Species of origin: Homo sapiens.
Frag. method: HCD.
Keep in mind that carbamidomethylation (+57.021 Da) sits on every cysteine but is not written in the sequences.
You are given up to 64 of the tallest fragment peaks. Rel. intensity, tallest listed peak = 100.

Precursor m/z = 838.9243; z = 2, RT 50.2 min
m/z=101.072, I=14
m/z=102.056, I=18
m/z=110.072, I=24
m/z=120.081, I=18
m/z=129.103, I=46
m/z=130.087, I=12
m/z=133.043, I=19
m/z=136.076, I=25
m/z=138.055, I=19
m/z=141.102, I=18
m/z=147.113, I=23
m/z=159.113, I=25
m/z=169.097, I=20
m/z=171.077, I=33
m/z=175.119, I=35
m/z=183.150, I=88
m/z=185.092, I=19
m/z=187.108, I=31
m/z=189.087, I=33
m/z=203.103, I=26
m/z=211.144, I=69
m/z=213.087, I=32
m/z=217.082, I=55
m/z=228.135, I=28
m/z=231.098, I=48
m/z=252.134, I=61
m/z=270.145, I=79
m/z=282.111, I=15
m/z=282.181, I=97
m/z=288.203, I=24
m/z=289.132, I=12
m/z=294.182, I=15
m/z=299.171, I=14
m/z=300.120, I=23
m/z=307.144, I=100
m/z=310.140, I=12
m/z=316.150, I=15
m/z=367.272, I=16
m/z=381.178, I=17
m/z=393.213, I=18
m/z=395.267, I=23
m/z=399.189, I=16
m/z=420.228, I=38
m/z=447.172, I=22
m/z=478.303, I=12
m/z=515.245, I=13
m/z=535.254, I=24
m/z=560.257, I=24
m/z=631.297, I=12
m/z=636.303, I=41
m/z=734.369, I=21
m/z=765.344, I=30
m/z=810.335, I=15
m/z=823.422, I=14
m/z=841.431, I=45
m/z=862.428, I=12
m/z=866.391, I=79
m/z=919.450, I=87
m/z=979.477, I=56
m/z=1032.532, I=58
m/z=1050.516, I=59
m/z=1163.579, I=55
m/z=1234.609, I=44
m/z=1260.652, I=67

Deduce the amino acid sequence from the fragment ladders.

For precursor m/z 838.9243 and charge 2+: neutral mass 1675.834 Da.

The y ladder begins at 19.018 (water plus a proton) and is read from the C-terminus:
y1 147.113: +128.095 = K
y2 307.144: +160.031 = C(+57.02)
y3 420.228: +113.084 = L/I
y4 535.254: +115.026 = D
y5 636.303: +101.049 = T
y6 765.344: +129.041 = E
y7 866.391: +101.047 = T
y8 979.477: +113.086 = L/I
y9 1050.516: +71.039 = A
y11 1260.652: +210.136 = a gap that fits L/I + P (order open)
Taking the last y ion from MH+ leaves 416.19 = a gap of unknown composition

That gives {416.19}{210.136}ALTETDLCK; these steps do not settle the rest. I and L are not distinguished.

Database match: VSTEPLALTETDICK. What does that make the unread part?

416.19 Da is VSTE, whose residues add up to 416.191.
210.136 Da is PL, whose residues add up to 210.137.
The whole peptide comes to 1675.834 Da, against 1675.834 measured.

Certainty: secure, 99%
Identified fragments:
102.056: E immonium
129.103: y1-H2O
130.087: y1-NH3
133.043: C(cam) immonium
147.113: y1
159.113: a2
169.097: b2-H2O
187.108: b2
270.145: b3-H2O
282.181: int. PLA
289.132: y2-H2O
307.144: y2
395.267: int. PLAL
399.189: b4-H2O
420.228: y3
447.172: int. TETD
535.254: y4
636.303: y5
765.344: y6
866.391: y7
979.477: y8
1050.516: y9
1260.652: y11